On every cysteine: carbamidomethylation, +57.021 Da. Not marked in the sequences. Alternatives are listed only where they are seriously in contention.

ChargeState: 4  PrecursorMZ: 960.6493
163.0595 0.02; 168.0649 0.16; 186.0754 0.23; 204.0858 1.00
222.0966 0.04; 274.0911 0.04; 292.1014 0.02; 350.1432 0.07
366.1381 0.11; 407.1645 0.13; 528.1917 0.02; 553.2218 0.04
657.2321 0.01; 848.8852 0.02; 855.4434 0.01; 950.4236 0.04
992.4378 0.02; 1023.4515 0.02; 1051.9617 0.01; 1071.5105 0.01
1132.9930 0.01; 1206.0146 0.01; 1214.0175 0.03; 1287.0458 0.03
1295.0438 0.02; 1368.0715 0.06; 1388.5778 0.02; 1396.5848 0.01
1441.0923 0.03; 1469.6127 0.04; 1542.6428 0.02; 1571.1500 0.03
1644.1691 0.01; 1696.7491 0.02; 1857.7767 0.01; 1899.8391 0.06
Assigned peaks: none
Interpretation: no peptide assigned
Observed mass: 3838.568 Da

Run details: Protein digestion was performed with trypsin. Precursors were fragmented using HCD.